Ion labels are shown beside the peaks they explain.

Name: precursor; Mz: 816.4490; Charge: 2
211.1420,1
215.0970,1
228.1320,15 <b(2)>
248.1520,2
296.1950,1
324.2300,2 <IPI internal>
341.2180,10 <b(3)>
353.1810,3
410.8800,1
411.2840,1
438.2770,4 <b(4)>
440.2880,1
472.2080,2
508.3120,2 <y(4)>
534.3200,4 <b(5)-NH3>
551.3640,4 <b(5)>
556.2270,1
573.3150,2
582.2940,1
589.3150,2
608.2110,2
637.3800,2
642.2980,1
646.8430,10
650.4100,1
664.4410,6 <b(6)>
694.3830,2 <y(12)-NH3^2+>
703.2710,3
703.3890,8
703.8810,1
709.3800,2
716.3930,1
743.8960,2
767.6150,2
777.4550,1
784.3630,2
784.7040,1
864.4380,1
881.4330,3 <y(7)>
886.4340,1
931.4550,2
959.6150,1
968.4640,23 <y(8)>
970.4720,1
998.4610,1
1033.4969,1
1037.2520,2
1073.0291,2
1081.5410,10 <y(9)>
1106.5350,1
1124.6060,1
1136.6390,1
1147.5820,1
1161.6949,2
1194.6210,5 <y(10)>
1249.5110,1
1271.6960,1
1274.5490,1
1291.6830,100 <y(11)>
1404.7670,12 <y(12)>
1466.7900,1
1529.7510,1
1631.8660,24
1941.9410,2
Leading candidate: LNIPILSEDEFITK 0.99
Mods: none
Molecular formula: C75H122N16O24
Protein: DNA ligase (ligA, A5FE87)
Position in protein: 650-663
Organism: Flavobacterium johnsoniae
Precursor neutral mass: 1630.883 Da

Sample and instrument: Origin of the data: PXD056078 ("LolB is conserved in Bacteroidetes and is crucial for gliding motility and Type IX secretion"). Origin (species): Flavobacterium johnsoniae. Outer membrane fractions of Flavobacterium johnsoniae wild type and lolA1 or lolB1 deletion strains grown in rich CYE medium were compared by label-free proteomics. The aim was to see which outer membrane proteins and lipoproteins, especially gliding and Type IX secretion components, depend on LolA1 and LolB1. Proteins were proteolysed with trypsin. Tandem mass spectra were obtained on timsTOF Pro.